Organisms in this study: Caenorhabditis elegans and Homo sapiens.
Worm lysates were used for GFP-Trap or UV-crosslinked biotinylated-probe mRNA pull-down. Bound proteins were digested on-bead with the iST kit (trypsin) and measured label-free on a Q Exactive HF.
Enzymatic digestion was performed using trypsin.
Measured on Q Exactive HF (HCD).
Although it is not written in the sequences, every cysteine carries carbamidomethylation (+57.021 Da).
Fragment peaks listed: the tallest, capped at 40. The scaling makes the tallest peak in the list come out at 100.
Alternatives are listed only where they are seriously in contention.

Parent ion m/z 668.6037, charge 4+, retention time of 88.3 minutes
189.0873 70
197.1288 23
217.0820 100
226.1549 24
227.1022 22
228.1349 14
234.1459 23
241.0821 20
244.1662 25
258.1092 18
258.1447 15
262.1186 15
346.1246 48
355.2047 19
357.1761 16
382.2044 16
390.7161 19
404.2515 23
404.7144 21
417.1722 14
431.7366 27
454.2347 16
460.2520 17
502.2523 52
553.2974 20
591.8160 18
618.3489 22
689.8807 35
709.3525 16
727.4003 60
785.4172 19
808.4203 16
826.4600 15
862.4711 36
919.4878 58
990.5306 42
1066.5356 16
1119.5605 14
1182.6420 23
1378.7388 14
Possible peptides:
* PEKPEQVVEEQPVVQEVPKPEEK (prob. 90%)
Molecular formula: C118H191N29O41; Monoisotopic mass: 2670.3752 Da; Error: +3.9 ppm; Bonds covered: 9 of 22; Protein: Nucleolar protein 16 (CELE_F49E2.5, A0A4V0IKJ7); Residues: 584-606; Protein's organism: Caenorhabditis elegans; Observed mass: 2670.386 Da; Order not shown by the fragments: P1-E2, P4-Q6, V8-Q11, P12-V13, V14-E16, P18-K19, P20-K23
Assigned peaks:
y4: 502.25
y6: 727.40
y7: 826.46
y10: 1182.64
y10 2+: 591.82
y12: 1378.74
y12 2+: 689.88
y12 3+: 460.25
b2: 227.10
b3: 355.20
b6: 709.35
b7: 808.42
b7 2+: 404.71
y2-H2O: 258.14
y9-NH3: 1066.54
int EQV: 357.18
int PEQVV: 553.30